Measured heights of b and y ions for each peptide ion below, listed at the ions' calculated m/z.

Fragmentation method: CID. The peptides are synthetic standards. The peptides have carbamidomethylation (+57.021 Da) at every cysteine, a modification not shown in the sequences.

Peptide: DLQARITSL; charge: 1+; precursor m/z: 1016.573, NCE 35
901.547 = 1000 = y8; 584.315 = 90 = b5; 788.462 = 80 = y7; 885.479 = 60 = b8
357.177 = 20 = b3; 428.214 = 20 = b4; 589.367 = 20 = y5; 660.404 = 20 = y6
697.399 = 20 = b6; 798.447 = 20 = b7

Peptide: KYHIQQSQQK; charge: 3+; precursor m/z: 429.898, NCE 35
618.321 = 1000 = y5; 580.296 = 709 = y9²⁺; 490.262 = 677 = y4; 571.291 = 419 = b9²⁺
335.687 = 355 = b5²⁺; 403.230 = 355 = y3; 498.765 = 355 = y8²⁺; 399.716 = 323 = b6²⁺
373.693 = 290 = y6²⁺; 507.262 = 258 = b8²⁺; 542.309 = 258 = b4; 443.233 = 194 = b7²⁺
746.379 = 161 = y6; 275.171 = 129 = y2; 147.113 = 97 = y1; 215.116 = 97 = b3²⁺
271.658 = 65 = b4²⁺; 292.166 = 65 = b2; 309.664 = 65 = y5²⁺; 430.235 = 65 = y7²⁺
670.367 = 65 = b5; 202.119 = 32 = y3²⁺; 859.463 = 32 = y7

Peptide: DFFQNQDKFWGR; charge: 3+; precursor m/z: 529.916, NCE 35
663.323 = 1000 = y10²⁺; 589.789 = 130 = y9²⁺; 263.103 = 110 = b2; 418.220 = 40 = y3
565.288 = 30 = y4; 410.171 = 20 = b3; 512.230 = 20 = b8²⁺; 175.119 = 10 = y1
347.195 = 10 = y5²⁺; 404.709 = 10 = y6²⁺

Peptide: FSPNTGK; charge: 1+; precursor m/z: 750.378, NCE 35
516.278 = 1000 = y5; 305.182 = 80 = y3; 603.310 = 60 = y6; 604.273 = 60 = b6
547.251 = 50 = b5; 419.225 = 20 = y4

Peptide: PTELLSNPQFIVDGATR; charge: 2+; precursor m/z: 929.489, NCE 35
1103.584 = 1000 = y10; 1304.659 = 370 = y12; 1217.627 = 230 = y11; 618.321 = 170 = y6
755.393 = 160 = b7; 404.225 = 140 = y4; 519.252 = 120 = y5; 731.405 = 120 = y7
441.234 = 110 = b4; 878.473 = 110 = y8; 554.318 = 100 = b5; 641.350 = 90 = b6
1417.743 = 70 = y13; 1240.657 = 50 = b11; 1339.726 = 50 = b12; 1454.753 = 50 = b13
328.150 = 40 = b3; 1127.573 = 40 = b10; 765.917 = 30 = y14²⁺; 830.439 = 30 = y15²⁺
880.963 = 30 = y16²⁺; 1006.532 = 30 = y9; 347.204 = 20 = y3; 439.740 = 20 = y8²⁺
652.833 = 20 = y12²⁺; 709.375 = 20 = y13²⁺; 852.446 = 20 = b8; 980.505 = 20 = b9
1530.828 = 20 = y14; 276.167 = 10 = y2; 552.296 = 10 = y10²⁺; 609.317 = 10 = y11²⁺
1582.811 = 10 = b15